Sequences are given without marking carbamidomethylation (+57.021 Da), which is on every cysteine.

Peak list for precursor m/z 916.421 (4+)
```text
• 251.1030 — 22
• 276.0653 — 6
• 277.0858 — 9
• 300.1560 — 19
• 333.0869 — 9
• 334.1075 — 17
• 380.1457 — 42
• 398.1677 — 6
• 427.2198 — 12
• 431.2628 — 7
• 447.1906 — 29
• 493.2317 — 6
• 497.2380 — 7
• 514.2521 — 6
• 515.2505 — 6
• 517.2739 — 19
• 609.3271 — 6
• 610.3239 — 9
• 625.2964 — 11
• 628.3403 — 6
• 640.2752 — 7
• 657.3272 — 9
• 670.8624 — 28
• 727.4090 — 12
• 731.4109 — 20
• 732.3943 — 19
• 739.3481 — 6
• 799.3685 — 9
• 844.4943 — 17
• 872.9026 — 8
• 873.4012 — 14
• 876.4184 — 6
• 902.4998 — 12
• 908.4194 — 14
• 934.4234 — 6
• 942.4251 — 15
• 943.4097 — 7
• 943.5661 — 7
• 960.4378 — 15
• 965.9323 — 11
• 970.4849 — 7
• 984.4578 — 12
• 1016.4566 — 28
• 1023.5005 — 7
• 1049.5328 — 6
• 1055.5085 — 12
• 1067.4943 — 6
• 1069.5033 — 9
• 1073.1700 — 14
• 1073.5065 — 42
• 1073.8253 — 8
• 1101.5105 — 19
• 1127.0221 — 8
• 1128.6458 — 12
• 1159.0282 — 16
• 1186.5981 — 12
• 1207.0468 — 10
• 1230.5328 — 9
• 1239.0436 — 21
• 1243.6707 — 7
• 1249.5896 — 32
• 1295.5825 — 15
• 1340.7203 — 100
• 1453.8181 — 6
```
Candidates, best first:
* IGEM(ox)PLTDSILCDGLTDAFHNCHM(ox)GITAENVAK [99%]
Modified residues: oxidation on M4 and oxidation on M24 | Bonds covered: 19 of 32 | Source protein: Acetyl-CoA acetyltransferase, cytosolic (ACAT2, Q9BWD1) | Location: 137-169 | Taxon: Homo sapiens | Neutral mass: 3661.655 Da | Order taken from the database: I1-E3, P5-L6, T7-D8, C12-D13, G14-L15, H20-N21, G25-I26, T27-E29, N30-K33
Fragment annotation: 300.16 = b3 | 333.09 = CDG internal | 334.11 = GEM(ox) internal | 427.22 = PLTD internal | 431.26 = y4 | 447.19 = b4 | 514.25 = PLTDS internal | 657.33 = b6 | 732.39 = y7 | 799.37 = y14++ | 872.90 = y15++ | 873.40 = b8 | 876.42 = y16-CH4SO++ | 902.50 = y9 | 908.42 = y16++ | 942.43 = b9-H2O | 960.44 = b9 | 965.93 = y17++ | 984.46 = y18-CH4SO++ | 1016.46 = y18++ | 1049.53 = y10 | 1055.51 = b10-H2O | 1069.50 = y20-CH4SO++ | 1101.51 = y20++ | 1159.03 = b21++ | 1186.60 = b11 | 1230.53 = b22-NH3++ | 1239.04 = b22++ | 1295.58 = y23++

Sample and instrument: Organism: Homo sapiens. Experimental condition: time: 7 h; method: label-free. Digest: trypsin. Acquired with HCD fragmentation.